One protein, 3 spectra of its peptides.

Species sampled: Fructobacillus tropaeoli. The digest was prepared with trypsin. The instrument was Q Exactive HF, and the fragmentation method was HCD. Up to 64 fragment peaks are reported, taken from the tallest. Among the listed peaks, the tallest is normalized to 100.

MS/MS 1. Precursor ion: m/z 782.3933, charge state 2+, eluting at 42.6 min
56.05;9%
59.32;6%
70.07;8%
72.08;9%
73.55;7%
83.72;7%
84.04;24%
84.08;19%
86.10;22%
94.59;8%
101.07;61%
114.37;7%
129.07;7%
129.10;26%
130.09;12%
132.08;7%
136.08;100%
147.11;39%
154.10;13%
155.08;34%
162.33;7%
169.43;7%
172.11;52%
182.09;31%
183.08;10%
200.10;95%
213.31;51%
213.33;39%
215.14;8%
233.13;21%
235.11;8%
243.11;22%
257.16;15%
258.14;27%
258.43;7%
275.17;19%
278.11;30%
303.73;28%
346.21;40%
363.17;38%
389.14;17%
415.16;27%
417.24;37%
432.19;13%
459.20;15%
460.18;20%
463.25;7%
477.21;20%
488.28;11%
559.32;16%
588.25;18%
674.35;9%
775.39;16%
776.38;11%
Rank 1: QAYNQALTDAAAAQK
Probability correct: 99%
What each peak is: {"imm Y": 136.08, "b2": 200.10, "a1": 101.07, "a2": 172.11, "y3": 346.21, "y1": 147.11, "b3": 363.17, "y4": 417.24, "b2-H2O": 182.09, "int YN": 278.11, "y2-NH3": 258.14, "y1-H2O": 129.10, "imm Q-NH3": 84.04, "imm L/I": 86.10, "int NQ": 243.11, "b4-NH3": 460.18, "b4": 477.21, "imm K-NH3": 84.08, "y2": 275.17, "y6": 559.32, "y8": 775.39, "b4-H2O": 459.20, "y2-H2O": 257.16, "y1-NH3": 130.09, "y5": 488.28, "b2-NH3": 183.08, "y7": 674.35, "int LT": 215.14, "int AY": 235.11}

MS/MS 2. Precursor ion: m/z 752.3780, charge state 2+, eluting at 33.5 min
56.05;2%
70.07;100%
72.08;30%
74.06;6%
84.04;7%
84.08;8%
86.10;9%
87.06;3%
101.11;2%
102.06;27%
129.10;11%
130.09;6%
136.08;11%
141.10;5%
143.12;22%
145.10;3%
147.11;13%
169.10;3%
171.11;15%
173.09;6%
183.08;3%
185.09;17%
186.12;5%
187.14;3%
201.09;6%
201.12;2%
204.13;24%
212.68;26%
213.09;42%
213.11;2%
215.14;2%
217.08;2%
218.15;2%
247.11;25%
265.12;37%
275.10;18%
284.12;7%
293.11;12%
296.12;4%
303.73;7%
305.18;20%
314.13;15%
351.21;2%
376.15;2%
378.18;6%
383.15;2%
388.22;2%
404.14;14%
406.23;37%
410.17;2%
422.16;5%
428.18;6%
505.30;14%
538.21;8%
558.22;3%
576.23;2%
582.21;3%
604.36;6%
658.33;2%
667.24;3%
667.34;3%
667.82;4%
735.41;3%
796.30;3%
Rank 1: VAPDTNGNMVVTTGK
Probability correct: 99%
What each peak is: {"imm P": 70.07, "int PD": 213.09, "y4": 406.23, "imm V": 72.08, "y2": 204.13, "a2": 143.12, "y3": 305.18, "int PD-CO": 185.09, "int PDT": 314.13, "b2": 171.11, "y5": 505.30, "y1": 147.11, "y1-H2O": 129.10, "imm K-NH3": 84.08, "int APD": 284.12, "y6": 604.36, "imm T": 74.06, "int PDTN": 428.18, "y1-NH3": 130.09, "y2-H2O": 186.12, "int AP-CO": 141.10, "int PDT-H2O": 296.12, "y7": 735.41, "int AP": 169.10, "imm N": 87.06, "y4-H2O": 388.22, "imm K": 101.11, "int VT": 201.12, "int DT": 217.08}

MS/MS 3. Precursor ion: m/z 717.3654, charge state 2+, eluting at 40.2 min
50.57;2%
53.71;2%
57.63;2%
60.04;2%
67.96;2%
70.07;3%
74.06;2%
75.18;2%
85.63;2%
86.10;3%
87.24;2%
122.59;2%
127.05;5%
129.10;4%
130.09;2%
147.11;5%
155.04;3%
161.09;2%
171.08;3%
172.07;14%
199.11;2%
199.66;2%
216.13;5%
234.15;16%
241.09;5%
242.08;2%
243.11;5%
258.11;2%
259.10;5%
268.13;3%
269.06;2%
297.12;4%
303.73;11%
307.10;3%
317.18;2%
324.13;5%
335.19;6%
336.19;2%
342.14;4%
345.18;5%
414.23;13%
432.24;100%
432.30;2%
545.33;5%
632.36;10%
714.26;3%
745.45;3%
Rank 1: GNSTSNQISIPTSK
Probability correct: 99%
What each peak is: {"y4": 432.24, "y2": 234.15, "b2": 172.07, "y4-H2O": 414.23, "y6": 632.36, "y3": 335.19, "y1": 147.11, "y2-H2O": 216.13, "int NQ": 243.11, "b3-H2O": 241.09, "y5": 545.33, "b3": 259.10, "y1-H2O": 129.10, "b4-H2O": 342.14, "y7": 745.45, "imm L/I": 86.10, "imm P": 70.07, "b2-NH3": 155.04, "imm S": 60.04, "imm T": 74.06, "y3-H2O": 317.18, "int PT": 199.11, "b3-NH3": 242.08, "y1-NH3": 130.09}

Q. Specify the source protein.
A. Gram-positive cocci surface proteins LPxTG domain-containing protein (R53137_KAKDMLNK_01483, A0ABM9N162).